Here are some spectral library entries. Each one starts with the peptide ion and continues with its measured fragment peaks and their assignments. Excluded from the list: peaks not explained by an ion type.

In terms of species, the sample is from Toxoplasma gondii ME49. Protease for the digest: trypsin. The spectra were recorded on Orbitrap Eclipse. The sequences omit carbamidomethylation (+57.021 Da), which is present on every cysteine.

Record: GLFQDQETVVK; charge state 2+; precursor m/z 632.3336
120.080	999	immonium F
129.101	173	y1-H2O
130.086	111	y1-NH3
143.117	341	a2
147.112	217	y1
171.112	113	b2
246.181	175	y2
276.133	239	int FQ
446.299	172	y4
464.740	133	y8-H2O^2
538.765	108	y9-NH3^2
547.276	110	y9^2
575.338	137	y5
686.373	94	y6-NH3
703.395	171	y6
818.425	756	y7
929.455	291	y8-NH3
946.482	385	y8
1093.556	369	y9
Conf.: high

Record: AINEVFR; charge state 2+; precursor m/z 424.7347
86.096	999	immonium L/I
120.081	782	immonium F
157.133	731	a2
175.119	278	y1
185.129	162	b2
305.161	128	y2-NH3
322.189	262	y2
421.255	172	y3
550.296	178	y4
647.310	218	y5-NH3
664.342	920	y5
Conf.: high

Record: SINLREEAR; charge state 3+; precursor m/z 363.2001
84.044	98	immonium E-H2O
86.096	716	immonium L/I
87.055	142	immonium N
102.055	68	immonium E
112.087	100	immonium R-NH3
158.093	120	y1-NH3
173.129	999	a2
175.119	400	y1
183.113	81	b2-H2O
200.140	115	int IN-CO
201.124	75	b2
228.135	64	int IN
246.157	312	y2
375.199	82	y3
387.218	109	y6^2
435.726	214	y7-NH3^2
444.239	867	y7^2
486.232	63	y4-H2O
500.779	138	y8^2
504.242	157	y4
Conf.: high

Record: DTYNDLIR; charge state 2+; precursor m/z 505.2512
86.096	973	immonium L/I
87.055	104	immonium N
136.075	999	immonium Y
158.091	116	y1-NH3
175.119	479	y1
189.087	415	a2
288.203	100	y2
401.286	132	y3
516.319	236	y4
613.329	124	y5-NH3
630.358	701	y5
793.419	680	y6
Conf.: high

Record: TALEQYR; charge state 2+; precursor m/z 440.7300
74.060	174	a1
84.044	371	immonium E-H2O
86.096	999	immonium L/I
101.071	238	immonium Q
102.055	405	immonium E
136.075	399	immonium Y
145.097	630	a2
173.092	516	b2
175.119	657	y1
466.240	286	y3
595.283	629	y4
708.367	944	y5
Conf.: high